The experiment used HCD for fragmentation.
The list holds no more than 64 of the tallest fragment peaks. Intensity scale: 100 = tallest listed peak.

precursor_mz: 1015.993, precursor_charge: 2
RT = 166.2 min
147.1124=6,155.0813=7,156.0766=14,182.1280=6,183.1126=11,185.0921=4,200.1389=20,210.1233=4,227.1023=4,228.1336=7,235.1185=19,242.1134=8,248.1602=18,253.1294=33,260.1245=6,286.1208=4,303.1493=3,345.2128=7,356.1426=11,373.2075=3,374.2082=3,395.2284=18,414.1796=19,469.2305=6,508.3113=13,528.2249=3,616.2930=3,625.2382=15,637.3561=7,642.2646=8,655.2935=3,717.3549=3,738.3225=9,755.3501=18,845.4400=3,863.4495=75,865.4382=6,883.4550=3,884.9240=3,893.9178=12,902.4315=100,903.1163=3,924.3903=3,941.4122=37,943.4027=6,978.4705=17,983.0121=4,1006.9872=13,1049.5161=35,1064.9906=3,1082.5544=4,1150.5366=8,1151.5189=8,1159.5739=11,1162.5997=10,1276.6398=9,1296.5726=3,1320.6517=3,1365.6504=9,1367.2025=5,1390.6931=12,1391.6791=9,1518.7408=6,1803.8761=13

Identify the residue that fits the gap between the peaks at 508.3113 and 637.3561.
That is a gap of 129.0448, so it matches glutamate (E) (residue mass 129.0426).

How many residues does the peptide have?
18 residues long.

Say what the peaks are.
y1 = 147.11; y2 = 248.16; y3 = 395.23; y4 = 508.31; y5 = 637.36; y7 = 863.45; y8 = 978.47; y9 = 1049.52; y10 = 1162.60; y11 = 1276.64; y12 = 1390.69; y13 = 1518.74; y16^2 = 902.43; b2 = 228.13; b7 = 755.35; y7-18 = 845.44; y16-17^2 = 893.92; b2-18 = 210.12; b7-17 = 738.32; b11-18 = 1150.54; b11-17 = 1151.52; a2 = 200.14; parent-18^2 = 1006.99; int. PG = 155.08; int. PE = 227.10; int. PGM = 286.12; int. PEE = 356.14; int. PGMQ = 414.18; int. PEEL = 469.23; int. PGMQN = 528.22; int. PEELF = 616.29; int. PGMQNN = 642.26

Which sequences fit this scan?
QVPGMQNNIADPEELFTK (99%)

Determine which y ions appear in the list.
y1, y2, y3, y4, y5, y7, y8, y9, y10, y11, y12, y13 and y16.

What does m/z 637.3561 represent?
That peak, m/z 637.3561, is y5: the last 5 residues (ELFTK), charge 1+.

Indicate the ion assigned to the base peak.
Identity of m/z 902.4315: y16^2 - the last 16 residues (PGMQNNIADPEELFTK), charge 2+.